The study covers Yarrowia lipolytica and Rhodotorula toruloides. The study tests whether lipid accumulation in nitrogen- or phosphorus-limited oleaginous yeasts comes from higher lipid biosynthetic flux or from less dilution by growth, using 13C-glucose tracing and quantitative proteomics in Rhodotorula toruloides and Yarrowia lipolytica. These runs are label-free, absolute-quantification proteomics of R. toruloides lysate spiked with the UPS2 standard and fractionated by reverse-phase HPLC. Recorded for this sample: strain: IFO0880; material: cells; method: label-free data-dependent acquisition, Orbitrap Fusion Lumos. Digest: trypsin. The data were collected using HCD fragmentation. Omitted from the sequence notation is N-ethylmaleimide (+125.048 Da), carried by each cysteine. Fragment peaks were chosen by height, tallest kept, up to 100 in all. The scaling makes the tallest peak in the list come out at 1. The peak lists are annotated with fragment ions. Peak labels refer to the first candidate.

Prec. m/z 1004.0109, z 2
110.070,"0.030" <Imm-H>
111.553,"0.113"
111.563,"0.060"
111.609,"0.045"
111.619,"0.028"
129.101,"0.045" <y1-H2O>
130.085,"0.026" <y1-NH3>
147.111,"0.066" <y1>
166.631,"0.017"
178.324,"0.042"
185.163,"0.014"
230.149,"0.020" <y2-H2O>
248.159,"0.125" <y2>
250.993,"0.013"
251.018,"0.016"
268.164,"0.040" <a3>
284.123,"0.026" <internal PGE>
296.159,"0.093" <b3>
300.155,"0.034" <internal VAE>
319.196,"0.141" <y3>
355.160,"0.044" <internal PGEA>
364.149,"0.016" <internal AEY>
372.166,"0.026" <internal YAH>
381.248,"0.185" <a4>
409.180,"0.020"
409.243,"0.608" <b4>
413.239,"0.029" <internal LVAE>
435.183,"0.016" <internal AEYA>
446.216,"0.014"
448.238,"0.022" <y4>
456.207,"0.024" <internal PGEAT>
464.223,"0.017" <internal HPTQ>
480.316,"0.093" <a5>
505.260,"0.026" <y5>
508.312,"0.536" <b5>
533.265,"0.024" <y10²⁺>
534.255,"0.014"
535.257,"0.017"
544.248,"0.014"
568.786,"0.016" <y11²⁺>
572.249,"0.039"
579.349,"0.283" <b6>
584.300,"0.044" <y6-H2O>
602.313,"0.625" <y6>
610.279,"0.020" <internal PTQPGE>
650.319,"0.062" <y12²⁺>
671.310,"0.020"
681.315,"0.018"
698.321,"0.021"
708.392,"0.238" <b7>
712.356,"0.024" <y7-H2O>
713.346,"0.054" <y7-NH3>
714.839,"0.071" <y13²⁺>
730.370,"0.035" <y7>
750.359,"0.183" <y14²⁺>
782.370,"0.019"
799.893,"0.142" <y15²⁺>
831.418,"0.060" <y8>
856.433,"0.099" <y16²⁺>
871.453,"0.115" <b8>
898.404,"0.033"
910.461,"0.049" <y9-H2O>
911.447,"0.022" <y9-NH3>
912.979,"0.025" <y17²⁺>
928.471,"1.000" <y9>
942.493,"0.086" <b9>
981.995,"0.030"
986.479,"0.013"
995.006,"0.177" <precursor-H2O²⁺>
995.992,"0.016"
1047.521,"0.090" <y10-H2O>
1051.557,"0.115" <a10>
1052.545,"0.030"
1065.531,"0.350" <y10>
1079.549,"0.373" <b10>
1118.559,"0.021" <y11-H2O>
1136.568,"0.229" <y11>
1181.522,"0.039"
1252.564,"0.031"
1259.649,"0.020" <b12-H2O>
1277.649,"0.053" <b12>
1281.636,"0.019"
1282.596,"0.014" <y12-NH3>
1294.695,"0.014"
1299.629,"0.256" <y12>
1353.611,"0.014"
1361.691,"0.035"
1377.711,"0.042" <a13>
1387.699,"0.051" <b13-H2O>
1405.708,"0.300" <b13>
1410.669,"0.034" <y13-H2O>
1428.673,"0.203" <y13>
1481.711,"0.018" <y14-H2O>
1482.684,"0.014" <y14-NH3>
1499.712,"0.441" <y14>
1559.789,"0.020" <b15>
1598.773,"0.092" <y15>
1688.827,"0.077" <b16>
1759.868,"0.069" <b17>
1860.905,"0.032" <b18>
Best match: (pyro)-QAILVAEYAHPTQPGEATK [almost certain, 99%]
Cleavages seen: 17 of 18 | Source protein: Profilin (FGENESH: predicted gene_10.13, A0A061AKI4) | Position in protein: 94-112 | Taxon: Rhodotorula toruloides | Residues the ladder does not order: Q1-A2